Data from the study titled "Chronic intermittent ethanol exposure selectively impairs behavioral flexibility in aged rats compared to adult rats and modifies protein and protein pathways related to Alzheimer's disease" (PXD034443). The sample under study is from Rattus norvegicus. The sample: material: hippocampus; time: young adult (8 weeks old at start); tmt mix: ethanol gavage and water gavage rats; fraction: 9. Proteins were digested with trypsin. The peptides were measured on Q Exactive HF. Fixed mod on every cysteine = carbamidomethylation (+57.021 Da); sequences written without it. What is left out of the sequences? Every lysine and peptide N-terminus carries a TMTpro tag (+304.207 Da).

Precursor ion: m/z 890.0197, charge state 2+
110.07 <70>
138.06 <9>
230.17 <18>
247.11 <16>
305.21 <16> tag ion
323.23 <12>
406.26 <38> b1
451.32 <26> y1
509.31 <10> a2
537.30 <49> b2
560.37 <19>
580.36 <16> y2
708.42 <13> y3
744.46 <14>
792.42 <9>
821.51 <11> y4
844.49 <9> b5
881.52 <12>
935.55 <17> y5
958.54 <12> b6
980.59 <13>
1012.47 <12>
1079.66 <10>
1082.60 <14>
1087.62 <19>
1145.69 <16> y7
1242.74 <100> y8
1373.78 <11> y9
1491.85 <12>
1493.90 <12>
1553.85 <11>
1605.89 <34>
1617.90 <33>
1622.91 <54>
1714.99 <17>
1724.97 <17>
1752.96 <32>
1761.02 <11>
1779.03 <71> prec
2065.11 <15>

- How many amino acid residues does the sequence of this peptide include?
  Residues: 10.

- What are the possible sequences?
  TMPPINLQEK
ID confidence: very high, 99%

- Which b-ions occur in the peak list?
  b1, b2, b5 and b6.

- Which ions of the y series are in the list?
  y1, y2, y3, y4, y5, y7, y8 and y9.

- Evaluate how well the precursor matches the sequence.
  The theoretical m/z is 890.0201, which gives an error of -0.5 ppm.

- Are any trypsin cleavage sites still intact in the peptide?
  None were missed.